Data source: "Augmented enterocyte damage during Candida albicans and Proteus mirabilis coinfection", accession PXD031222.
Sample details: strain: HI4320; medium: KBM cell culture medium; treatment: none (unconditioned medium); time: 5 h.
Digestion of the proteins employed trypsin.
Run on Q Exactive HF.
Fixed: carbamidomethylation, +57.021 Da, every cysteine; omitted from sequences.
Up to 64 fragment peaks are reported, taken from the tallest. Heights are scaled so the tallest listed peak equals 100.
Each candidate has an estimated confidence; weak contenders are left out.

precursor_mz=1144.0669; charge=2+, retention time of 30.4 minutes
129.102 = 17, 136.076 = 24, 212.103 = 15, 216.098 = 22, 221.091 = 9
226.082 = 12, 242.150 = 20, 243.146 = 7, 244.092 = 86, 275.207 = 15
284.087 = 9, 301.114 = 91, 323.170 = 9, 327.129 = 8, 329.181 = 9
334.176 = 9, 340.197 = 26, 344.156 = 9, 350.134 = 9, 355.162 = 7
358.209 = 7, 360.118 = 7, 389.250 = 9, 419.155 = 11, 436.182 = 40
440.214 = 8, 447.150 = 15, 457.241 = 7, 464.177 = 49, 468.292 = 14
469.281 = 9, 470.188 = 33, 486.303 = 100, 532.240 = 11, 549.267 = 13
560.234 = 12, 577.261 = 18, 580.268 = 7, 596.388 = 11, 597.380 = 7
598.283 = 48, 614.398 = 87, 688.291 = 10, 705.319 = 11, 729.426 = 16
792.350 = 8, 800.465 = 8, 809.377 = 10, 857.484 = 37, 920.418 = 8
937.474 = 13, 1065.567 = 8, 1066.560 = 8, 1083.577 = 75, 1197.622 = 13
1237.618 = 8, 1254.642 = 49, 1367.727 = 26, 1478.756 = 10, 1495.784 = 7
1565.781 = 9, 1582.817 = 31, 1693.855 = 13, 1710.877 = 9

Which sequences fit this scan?
NEGYLQSQLGNPEGADKPNKK
ID confidence: near certain, 99%

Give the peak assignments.
129.10 y1-18
136.08 imm(Y)
212.10 NP internal
216.10 a2
221.09 GY internal
226.08 b2-18
242.15 LQ internal
243.15 NK internal
244.09 b2
275.21 y2
284.09 b3-17
301.11 b3
329.18 LQS internal
334.18 GYL internal
340.20 KPN internal
344.16 QSQ internal
350.13 EGY internal
355.16 PEGA internal
389.25 y3
436.18 a4
447.15 b4-17
457.24 LQSQ internal
464.18 b4
468.29 y4-18
469.28 y4-17
470.19 PEGAD internal
486.30 y4
549.27 a5
560.23 b5-17
577.26 b5
598.28 PEGADK internal
614.40 y5
688.29 b6-17
705.32 b6
729.43 y6
792.35 b7
800.47 y7
857.48 y8
920.42 b8
1065.57 y10-18
1066.56 y10-17
1083.58 y10
1197.62 y11
1237.62 y12-17
1254.64 y12
1367.73 y13
1478.76 y14-17
1495.78 y14
1565.78 y15-17
1582.82 y15
1693.86 y16-17
1710.88 y16